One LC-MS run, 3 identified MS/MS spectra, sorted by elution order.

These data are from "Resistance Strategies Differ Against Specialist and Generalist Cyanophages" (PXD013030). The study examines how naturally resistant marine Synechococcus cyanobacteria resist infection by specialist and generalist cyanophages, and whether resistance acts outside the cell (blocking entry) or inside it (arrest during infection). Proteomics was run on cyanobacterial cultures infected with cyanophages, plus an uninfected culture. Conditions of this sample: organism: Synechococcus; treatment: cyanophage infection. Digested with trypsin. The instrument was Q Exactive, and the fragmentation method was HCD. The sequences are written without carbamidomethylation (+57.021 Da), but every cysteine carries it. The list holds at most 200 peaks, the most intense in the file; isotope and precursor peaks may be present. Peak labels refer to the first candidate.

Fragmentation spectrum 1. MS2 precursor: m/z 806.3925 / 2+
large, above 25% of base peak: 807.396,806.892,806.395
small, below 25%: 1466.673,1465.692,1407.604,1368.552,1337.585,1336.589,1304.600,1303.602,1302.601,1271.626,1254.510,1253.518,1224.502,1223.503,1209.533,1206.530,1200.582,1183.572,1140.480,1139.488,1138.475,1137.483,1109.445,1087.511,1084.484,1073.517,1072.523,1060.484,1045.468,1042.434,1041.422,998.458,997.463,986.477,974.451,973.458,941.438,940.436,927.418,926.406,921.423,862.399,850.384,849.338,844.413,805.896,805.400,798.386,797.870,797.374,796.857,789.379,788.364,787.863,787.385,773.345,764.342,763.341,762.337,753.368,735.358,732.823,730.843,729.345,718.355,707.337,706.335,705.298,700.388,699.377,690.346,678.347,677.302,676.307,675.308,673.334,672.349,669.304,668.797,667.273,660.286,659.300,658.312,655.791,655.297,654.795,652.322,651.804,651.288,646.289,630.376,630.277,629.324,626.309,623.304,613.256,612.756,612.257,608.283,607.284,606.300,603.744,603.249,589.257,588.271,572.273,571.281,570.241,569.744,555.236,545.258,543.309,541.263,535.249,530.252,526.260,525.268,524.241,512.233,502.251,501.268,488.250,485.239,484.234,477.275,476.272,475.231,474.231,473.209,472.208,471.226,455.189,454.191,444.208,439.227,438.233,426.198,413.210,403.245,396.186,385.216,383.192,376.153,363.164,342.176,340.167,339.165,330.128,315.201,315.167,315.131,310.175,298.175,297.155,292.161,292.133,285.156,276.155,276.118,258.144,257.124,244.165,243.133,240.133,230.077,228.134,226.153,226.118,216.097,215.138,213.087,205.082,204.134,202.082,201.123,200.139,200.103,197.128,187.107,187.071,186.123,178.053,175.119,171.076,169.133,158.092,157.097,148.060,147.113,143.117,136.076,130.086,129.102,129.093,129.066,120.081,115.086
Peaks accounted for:
120.081 → immonium F
129.102 → y1-H2O
130.086 → y1-NH3
136.076 → immonium Y
147.113 → y1
310.175 → y2
403.245 → b3
426.198 → y8-H2O^2
438.233 → y4
525.268 → y5
535.249 → b10-H2O^2
607.284 → b12-H2O^2
626.309 → y6
651.804 → b13^2
672.349 → b6
797.374 → precursor-H2O^2
797.870 → precursor-NH3^2
806.395 → precursor^2
806.892 → precursor^2 M+1
807.396 → precursor^2 M+2
940.436 → y9
941.438 → y9 M+1
986.477 → b9
1087.511 → b10
1209.533 → y12
1302.601 → b13
1303.602 → b13 M+1
1304.600 → b13 M+2
Sequences that fit:
  VFRPGDANETSGAYK, 0.85
Elemental formula: C70H106N20O24; Precursor error: +1.0 ppm; Explained intensity: 55%; Neutral mass: 1610.770 Da

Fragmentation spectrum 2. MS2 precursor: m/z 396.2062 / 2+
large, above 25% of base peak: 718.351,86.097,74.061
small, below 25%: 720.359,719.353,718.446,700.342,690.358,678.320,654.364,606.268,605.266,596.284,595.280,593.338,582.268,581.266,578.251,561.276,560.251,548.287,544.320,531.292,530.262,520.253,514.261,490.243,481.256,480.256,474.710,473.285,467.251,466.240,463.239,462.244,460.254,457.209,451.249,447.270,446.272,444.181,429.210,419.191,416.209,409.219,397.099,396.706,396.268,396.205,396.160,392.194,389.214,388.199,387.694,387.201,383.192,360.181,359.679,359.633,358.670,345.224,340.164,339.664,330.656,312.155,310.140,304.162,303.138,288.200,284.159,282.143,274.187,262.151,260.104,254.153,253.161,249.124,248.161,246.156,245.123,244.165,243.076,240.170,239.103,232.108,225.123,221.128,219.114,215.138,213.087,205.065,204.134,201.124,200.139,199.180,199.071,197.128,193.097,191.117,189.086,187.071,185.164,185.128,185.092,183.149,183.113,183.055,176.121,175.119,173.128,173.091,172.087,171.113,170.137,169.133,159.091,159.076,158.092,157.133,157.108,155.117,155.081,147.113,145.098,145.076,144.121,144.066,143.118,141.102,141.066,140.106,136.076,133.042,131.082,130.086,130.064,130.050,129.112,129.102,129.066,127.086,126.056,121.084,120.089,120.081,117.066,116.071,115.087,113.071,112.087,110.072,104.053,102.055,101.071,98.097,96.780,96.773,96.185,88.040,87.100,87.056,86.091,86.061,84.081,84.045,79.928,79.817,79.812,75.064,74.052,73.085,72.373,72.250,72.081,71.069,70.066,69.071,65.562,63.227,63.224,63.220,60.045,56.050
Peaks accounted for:
60.045 → immonium S
70.066 → immonium P
71.069 → immonium P M+1
86.097 → immonium L/I
87.100 → immonium L/I M+1
88.040 → immonium D
112.087 → immonium R-NH3
120.081 → immonium F
121.084 → immonium F M+1
129.112 → immonium R
157.108 → y1-H2O
158.092 → y1-NH3
175.119 → y1
176.121 → y1 M+1
183.149 → a2
245.123 → y2-NH3
262.151 → y2
330.656 → y6-H2O^2
339.664 → y6^2
340.164 → y6^2 M+1
383.192 → b4
387.201 → precursor-H2O^2
387.694 → precursor-NH3^2
392.194 → y3-NH3
396.205 → precursor^2
396.706 → precursor^2 M+1
409.219 → y3
466.240 → y4
530.262 → b5
581.266 → y5
582.268 → y5 M+1
678.320 → y6
Sequences that fit:
  IPDGFSR, 0.90
Elemental formula: C35H54N10O11; Precursor error: +0.6 ppm; Explained intensity: 30%; Neutral mass: 790.398 Da

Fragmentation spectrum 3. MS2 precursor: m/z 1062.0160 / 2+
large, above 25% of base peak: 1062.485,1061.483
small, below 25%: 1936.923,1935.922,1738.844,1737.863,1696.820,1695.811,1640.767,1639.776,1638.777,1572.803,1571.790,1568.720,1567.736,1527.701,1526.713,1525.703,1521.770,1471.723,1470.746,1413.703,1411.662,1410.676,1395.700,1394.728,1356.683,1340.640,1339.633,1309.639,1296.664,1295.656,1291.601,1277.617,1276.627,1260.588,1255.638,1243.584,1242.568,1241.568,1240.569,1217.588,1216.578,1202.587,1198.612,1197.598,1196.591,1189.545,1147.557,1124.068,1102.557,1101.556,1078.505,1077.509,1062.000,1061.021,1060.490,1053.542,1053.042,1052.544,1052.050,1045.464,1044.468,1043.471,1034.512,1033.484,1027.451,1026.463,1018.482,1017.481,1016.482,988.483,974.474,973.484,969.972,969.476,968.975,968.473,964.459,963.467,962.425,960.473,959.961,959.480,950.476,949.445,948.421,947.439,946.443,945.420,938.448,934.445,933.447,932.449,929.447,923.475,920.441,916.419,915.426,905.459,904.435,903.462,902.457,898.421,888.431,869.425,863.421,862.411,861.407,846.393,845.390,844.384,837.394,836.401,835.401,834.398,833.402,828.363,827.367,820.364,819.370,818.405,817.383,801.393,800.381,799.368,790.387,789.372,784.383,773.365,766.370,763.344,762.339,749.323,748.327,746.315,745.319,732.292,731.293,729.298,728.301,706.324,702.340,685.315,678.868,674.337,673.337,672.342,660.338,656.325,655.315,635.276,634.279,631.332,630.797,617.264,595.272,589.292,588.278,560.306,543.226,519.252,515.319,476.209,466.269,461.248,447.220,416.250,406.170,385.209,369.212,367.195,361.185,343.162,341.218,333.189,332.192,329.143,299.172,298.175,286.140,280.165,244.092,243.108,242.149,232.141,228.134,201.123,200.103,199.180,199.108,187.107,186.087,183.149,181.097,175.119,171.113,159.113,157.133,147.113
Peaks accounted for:
171.113 → b2
175.119 → y1
232.141 → y2
299.172 → b3
333.189 → y3
461.248 → y5
655.315 → y7-NH3
672.342 → y7
766.370 → b8-H2O
784.383 → b8
835.401 → y8
836.401 → y8 M+1
946.443 → y9-NH3
963.467 → y9
1077.509 → y10
1078.505 → y10 M+1
1240.569 → y11
1241.568 → y11 M+1
1242.568 → y11 M+2
1339.633 → y12
1340.640 → y12 M+1
1410.676 → y13
1525.703 → y14
1526.713 → y14 M+1
1695.811 → y16
1696.820 → y16 M+1
Sequences that fit:
  VAQEAVDAVYNQYPNGATGR, 0.99
Elemental formula: C91H139N27O32; Precursor error: +4.5 ppm; Explained intensity: 10%; Neutral mass: 2122.017 Da